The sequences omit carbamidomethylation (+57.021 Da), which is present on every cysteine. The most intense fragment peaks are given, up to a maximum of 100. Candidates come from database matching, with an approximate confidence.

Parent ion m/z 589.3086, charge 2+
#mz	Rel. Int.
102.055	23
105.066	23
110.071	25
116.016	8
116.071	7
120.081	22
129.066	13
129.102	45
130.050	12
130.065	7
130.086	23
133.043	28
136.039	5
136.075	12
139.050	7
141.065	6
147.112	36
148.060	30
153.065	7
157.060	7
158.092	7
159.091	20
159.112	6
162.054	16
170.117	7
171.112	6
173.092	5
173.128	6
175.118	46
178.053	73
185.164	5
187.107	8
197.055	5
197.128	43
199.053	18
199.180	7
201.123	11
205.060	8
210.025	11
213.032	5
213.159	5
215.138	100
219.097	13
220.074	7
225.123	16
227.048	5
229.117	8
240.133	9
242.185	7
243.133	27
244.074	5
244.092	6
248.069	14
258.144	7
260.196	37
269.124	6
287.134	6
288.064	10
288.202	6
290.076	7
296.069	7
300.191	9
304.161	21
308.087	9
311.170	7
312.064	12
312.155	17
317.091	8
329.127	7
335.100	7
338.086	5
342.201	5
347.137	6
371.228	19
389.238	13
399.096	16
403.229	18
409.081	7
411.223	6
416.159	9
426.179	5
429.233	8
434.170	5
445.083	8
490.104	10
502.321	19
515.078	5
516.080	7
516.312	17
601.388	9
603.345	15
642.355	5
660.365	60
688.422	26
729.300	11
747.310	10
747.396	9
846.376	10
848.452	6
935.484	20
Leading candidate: ELSCSVLELK
Confidence: high
Modifications: only the fixed ones
Chemical formula: C50H88N12O18S
Monoisotopic mass: 1176.6060 Da
Precursor error: -2.9 ppm
Intensity explained: 37%
Bonds covered: 8 of 9
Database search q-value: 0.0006
Measured neutral mass: 1176.603 Da
Peak annotations: 102.055 a1, 129.102 y1-H2O, 130.086 y1-NH3, 133.043 immonium C(cam), 147.112 y1, 215.138 a2, 225.123 b2-H2O, 242.185 y2-H2O, 243.133 b2, 260.196 y2, 300.191 SVL internal, 312.155 b3-H2O, 317.091 SCS-H2O internal, 329.127 CSV-H2O internal, 335.100 SCS internal, 342.201 VLE internal, 347.137 CSV internal, 371.228 y3-H2O, 389.238 y3, 429.233 SVLE internal, 434.170 SCSV internal, 502.321 y4, 601.388 y5, 688.422 y6, 848.452 y7, 935.484 y8

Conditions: Biological source: Rattus norvegicus. Experimental condition: method: nanoLC-MS/MS, data-dependent acquisition, label-free. Protease: trypsin.